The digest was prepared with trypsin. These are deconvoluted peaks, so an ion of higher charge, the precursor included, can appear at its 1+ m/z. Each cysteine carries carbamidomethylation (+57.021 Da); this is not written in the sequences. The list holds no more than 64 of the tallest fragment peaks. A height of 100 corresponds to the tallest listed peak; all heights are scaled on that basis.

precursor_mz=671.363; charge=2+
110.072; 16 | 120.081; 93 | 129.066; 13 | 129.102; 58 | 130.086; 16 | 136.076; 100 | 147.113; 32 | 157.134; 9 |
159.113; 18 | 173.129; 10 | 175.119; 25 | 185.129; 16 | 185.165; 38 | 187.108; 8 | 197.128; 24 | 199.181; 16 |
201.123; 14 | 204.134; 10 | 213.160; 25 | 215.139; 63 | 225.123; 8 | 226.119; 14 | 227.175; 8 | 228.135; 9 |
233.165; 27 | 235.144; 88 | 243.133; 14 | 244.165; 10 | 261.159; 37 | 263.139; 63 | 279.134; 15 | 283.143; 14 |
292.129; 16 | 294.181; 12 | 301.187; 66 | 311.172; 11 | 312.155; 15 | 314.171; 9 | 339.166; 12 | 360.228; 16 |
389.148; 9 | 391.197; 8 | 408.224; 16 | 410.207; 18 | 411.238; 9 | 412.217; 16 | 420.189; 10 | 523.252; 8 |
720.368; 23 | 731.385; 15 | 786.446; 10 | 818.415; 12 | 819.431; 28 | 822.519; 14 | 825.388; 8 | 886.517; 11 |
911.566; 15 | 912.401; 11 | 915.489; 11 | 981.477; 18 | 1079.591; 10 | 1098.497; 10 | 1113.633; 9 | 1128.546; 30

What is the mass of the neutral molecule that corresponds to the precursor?
1340.711 Da, found by subtracting 1.00728 from the m/z and multiplying the difference by 2.

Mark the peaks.
120.081 imm. F
129.102 y1-H2O
130.086 y1-NH3
136.076 imm. Y
147.113 y1
185.165 internal LV-CO
187.108 y2-NH3
204.134 y2
213.160 internal LV
226.119 internal QP
233.165 internal FL-CO
235.144 a2
261.159 internal FL
263.139 b2
283.143 internal QPG
292.129 internal YQ
301.187 y3
360.228 internal VFL
391.197 internal VYQ
410.207 b3
411.238 y4-H2O
412.217 y4-NH3
420.189 internal YQQ
720.368 y6
819.431 y7
915.489 y8-NH3
1079.591 y9

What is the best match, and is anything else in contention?
YVFLVYQQPGK [99%]

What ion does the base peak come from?
m/z 136.076 is labelled imm. Y, which refers to the immonium ion of tyrosine.